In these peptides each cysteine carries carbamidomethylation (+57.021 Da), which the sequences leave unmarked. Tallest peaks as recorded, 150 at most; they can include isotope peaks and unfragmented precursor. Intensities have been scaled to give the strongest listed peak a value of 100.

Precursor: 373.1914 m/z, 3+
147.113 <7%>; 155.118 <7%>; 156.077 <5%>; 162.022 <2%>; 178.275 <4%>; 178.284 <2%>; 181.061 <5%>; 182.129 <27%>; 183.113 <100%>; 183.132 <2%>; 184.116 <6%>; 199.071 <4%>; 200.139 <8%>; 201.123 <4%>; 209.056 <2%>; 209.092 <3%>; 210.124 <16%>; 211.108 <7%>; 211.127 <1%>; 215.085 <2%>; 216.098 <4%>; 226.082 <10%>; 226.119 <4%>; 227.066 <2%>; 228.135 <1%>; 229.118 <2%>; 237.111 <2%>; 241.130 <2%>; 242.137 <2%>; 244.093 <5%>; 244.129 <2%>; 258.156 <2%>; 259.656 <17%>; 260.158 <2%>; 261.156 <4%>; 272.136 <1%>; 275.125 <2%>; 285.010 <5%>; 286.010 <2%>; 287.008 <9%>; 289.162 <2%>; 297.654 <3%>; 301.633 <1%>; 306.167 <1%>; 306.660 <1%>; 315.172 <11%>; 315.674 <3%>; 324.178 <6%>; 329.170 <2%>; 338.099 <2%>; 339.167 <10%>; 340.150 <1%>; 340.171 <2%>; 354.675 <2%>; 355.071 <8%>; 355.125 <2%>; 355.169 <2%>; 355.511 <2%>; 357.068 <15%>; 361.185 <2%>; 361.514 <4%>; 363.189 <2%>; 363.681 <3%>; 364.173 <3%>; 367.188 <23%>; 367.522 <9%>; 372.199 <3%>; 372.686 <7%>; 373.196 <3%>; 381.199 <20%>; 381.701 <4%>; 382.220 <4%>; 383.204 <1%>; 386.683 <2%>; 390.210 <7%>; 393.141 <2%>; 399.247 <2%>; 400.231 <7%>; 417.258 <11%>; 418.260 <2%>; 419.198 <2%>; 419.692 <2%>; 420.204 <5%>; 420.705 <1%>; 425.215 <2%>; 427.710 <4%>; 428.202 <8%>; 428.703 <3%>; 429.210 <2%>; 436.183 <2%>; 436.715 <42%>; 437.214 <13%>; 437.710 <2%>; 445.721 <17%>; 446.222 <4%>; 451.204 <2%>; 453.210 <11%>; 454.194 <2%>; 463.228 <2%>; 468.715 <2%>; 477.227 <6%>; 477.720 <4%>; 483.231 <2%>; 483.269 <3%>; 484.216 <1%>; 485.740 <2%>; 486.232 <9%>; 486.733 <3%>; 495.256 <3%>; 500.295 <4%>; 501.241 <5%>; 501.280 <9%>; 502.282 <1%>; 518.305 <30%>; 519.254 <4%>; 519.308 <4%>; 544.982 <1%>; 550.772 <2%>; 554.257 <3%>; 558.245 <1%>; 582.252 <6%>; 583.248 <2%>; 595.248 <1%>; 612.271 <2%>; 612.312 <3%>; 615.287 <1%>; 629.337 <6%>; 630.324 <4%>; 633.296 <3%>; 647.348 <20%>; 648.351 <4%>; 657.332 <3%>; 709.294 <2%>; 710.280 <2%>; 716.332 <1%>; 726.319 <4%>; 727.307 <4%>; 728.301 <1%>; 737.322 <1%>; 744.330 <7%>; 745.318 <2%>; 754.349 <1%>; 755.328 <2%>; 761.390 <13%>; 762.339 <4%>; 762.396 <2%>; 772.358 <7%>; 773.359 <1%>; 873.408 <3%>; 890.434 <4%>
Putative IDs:
1) QVENETRNK - very high
Modifications: none
Explained intensity: 53%
Bond coverage: 8 of 8
Taxon: Homo sapiens
Peak identities:
147.113 y1
200.139 a2
201.123 internal VE-CO
210.124 b2-H2O
211.108 b2-NH3
211.127 b2-H2O M+1
216.098 internal EN-CO
226.082 internal EN-H2O
228.135 b2
229.118 internal VE
244.093 internal EN
244.129 y2-NH3
258.156 internal TR
259.656 y4 2+
260.158 y4 2+ M+1
261.156 y2
315.172 y5-H2O 2+
315.674 y5-H2O 2+ M+1
324.178 y5 2+
339.167 b3-H2O
340.150 b3-NH3
340.171 b3-H2O M+1
367.188 precursor-H2O 3+
367.522 precursor-H2O 3+ M+1
372.199 internal TRN
381.199 y6 2+
381.701 y6 2+ M+1
399.247 y3-H2O
400.231 y3-NH3
417.258 y3
418.260 y3 M+1
420.204 b7-H2O 2+
420.705 b7-H2O 2+ M+1
436.715 y7-H2O 2+
437.214 y7-H2O 2+ M+1
445.721 y7 2+
446.222 y7 2+ M+1
453.210 b4-H2O
454.194 b4-NH3
477.227 b8-H2O 2+
477.720 b8-NH3 2+
486.232 b8 2+
486.733 b8 2+ M+1
495.256 y8 2+
500.295 y4-H2O
501.241 internal NETR
501.280 y4-NH3
502.282 y4-NH3 M+1
518.305 y4
519.308 y4 M+1
582.252 b5-H2O
629.337 y5-H2O
630.324 y5-NH3
647.348 y5
648.351 y5 M+1
761.390 y6
762.396 y6 M+1
873.408 y7-NH3
890.434 y7

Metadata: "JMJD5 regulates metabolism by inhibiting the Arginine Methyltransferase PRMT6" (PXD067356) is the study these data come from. Species in the dataset: Homo sapiens and Mus musculus. Recorded for this sample: genotype: JMJD5 wild type. Proteins were digested with trypsin. Peptides were fragmented with HCD and the spectra were recorded on Orbitrap Fusion Lumos.